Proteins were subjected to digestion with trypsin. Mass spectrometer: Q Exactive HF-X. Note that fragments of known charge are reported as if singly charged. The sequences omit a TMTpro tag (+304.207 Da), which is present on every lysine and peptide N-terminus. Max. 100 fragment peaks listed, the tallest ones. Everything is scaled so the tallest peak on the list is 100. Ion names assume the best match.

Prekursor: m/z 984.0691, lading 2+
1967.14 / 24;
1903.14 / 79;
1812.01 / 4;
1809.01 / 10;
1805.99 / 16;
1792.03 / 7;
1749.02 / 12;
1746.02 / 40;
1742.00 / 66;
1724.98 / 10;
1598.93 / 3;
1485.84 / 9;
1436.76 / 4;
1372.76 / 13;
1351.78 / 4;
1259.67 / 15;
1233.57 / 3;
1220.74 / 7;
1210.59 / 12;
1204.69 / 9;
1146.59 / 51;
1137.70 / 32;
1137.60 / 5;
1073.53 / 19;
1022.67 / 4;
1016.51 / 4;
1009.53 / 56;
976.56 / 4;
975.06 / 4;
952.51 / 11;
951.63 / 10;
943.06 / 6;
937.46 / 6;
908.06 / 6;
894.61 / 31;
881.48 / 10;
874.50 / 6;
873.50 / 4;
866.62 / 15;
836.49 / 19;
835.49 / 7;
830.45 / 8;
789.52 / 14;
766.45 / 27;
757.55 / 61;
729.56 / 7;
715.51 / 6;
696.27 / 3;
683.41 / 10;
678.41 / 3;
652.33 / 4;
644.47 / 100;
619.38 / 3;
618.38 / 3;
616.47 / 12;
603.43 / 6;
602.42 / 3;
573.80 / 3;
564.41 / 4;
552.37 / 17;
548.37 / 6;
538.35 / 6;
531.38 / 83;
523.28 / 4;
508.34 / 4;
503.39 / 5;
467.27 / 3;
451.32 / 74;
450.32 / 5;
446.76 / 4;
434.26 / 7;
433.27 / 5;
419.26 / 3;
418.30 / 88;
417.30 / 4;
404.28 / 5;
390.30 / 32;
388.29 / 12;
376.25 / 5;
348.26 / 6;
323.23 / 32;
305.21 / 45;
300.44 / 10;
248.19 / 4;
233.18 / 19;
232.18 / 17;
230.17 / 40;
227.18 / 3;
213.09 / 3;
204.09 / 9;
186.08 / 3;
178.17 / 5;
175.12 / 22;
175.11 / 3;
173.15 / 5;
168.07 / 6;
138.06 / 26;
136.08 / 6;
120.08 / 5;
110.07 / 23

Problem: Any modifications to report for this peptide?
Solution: Yes, list oxidation on M9.

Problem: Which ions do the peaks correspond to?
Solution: 451.32: y1; 552.37: y2; 683.41: y3; 830.45: y4; 1016.51: y6; 1073.53: y7; 1210.59: y8; 1436.76: y10; 418.30: b1; 531.38: b2; 644.47: b3; 757.55: b4; 894.61: b5; 951.63: b6; 1022.67: b7; 1137.70: b8; 766.45: y4-CH4SO; 881.48: y5-CH4SO; 952.51: y6-CH4SO; 1009.53: y7-CH4SO; 1146.59: y8-CH4SO; 1259.67: y9-CH4SO; 1372.76: y10-CH4SO; 1485.84: y11-CH4SO; 1220.74: b9-CH4SO; 1351.78: b10-CH4SO; 390.30: a1; 503.39: a2; 616.47: a3; 729.56: a4; 866.62: a5; 975.06: precursor-H2O++; 1967.14: precursor; 110.07: imm. H; 305.21: tag ion

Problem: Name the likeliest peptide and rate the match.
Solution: LLLLHGADM[+15.9949]MTK
Match probability: 0.98

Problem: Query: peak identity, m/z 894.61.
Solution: That's b5 at m/z 894.61, in other words the first 5 residues (LLLLH), charge 1+.

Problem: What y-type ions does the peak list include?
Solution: y1, y2, y3, y4, y6, y7, y8 and y10.

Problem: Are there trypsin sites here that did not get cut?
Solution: None were missed.

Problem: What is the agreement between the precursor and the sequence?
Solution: Referenced to the computed m/z of 984.0693, the error is -0.2 ppm.